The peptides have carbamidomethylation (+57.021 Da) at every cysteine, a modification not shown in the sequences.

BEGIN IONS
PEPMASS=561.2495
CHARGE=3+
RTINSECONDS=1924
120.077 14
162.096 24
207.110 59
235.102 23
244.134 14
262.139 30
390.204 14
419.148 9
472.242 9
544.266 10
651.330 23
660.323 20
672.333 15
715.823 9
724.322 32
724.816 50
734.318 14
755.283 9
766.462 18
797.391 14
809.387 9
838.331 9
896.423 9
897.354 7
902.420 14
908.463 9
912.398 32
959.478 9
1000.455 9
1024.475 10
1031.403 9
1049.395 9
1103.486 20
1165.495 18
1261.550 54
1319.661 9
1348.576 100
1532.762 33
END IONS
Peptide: SFVSPDHDSDGLYDK 0.90
PTMs: none
Elemental formula: C73H104N18O28
Theoretical neutral mass: 1680.7267 Da
Protein: Cubilin (Cubn, Q9JLB4)
What each peak is: 262.139 y2, 912.398 y8, 1261.550 y11, 1348.576 y12, 724.322 y13²⁺, 244.134 y2-H2O, 207.110 a2

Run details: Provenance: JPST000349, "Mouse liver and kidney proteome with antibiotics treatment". Sample origin: Mus musculus. The sample: material: kidney. Enzymatic digestion was performed using trypsin. The mass spectrometer was TripleTOF 5600.